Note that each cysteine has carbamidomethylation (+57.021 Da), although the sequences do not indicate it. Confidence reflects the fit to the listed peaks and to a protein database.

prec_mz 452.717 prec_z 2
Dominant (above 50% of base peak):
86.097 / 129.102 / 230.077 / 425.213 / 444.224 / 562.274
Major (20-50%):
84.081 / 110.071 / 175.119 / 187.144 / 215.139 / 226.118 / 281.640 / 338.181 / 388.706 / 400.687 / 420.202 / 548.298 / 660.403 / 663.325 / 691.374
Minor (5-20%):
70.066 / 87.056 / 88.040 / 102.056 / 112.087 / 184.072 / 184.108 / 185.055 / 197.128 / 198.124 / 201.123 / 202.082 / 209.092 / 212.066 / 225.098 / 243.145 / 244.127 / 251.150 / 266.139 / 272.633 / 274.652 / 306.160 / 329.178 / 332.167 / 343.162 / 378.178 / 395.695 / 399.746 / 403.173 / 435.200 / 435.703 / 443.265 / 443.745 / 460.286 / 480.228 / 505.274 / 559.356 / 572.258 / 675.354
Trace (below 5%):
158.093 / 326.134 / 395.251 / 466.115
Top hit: NDIHSYR
Confidence: 99%
Other possibilities: none close
Theoretical neutral mass: 903.4199 Da | Explained intensity: 40% | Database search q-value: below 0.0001 | Taxon: Bacillus atrophaeus | Measured neutral mass: 903.419 Da | Stretches of unproven order: none
Labelled peaks: immonium L/I = 86.097 | a1 = 87.056 | immonium D = 88.040 | immonium H = 110.071 | immonium R-NH3 = 112.087 | y1-NH3 = 158.093 | y1 = 175.119 | a2 = 202.082 | b2-H2O = 212.066 | b2 = 230.077 | y4-H2O 2+ = 272.633 | y4 2+ = 281.640 | b3-NH3 = 326.134 | y5-H2O 2+ = 329.178 | y2 = 338.181 | b3 = 343.162 | y6 2+ = 395.695 | y3 = 425.213 | y4 = 562.274 | y5 = 675.354

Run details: Organism of origin: Bacillus atrophaeus ATCC 9372. The peptides result from digestion with trypsin. Recorded on Q Exactive HF.